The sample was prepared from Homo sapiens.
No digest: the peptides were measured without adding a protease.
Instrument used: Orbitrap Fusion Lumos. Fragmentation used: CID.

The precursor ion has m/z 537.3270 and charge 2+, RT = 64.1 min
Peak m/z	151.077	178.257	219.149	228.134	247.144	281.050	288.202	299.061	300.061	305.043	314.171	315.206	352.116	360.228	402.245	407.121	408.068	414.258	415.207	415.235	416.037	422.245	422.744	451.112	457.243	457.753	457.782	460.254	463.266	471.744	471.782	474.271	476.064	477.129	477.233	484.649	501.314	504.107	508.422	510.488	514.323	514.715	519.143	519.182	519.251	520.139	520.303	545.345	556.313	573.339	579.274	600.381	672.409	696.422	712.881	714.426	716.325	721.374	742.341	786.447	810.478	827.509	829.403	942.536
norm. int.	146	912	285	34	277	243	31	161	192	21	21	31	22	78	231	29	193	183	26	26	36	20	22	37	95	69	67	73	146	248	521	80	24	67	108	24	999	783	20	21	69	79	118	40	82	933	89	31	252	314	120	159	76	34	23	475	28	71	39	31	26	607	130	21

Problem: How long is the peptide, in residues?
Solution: It has 9 residues.

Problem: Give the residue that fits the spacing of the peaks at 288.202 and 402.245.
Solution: It works out to 114.043, which fits asparagine (N) (residue mass 114.043).

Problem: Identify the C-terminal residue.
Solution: Residue: leucine or isoleucine (L/I).

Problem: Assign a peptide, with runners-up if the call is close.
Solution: FVINVVNRL
Certainty: almost certain, 99%

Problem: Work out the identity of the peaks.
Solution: 501.314 is y4, 827.509 is y7, 471.782 is b8^2, 714.426 is y6, 573.339 is b5, 219.149 is a2, 247.144 is b2, 556.313 is b5-NH3, 402.245 is y3, 414.258 is y7^2, 600.381 is y5, 463.266 is b8-NH3^2, 457.243 is b4-NH3, 474.271 is b4, 360.228 is b3, 672.409 is b6, 228.134 is int(IN), 288.202 is y2, 545.345 is a5, 786.447 is b7, 810.478 is y7-NH3

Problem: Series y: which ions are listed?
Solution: y2, y3, y4, y5, y6 and y7.

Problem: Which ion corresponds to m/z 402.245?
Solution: m/z: 402.245 | Ion: y3 | Description: the last 3 residues (NRL), charge 1+

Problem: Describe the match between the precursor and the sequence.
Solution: The calculated m/z equals 537.3269; accordingly, the error equals +0.1 ppm.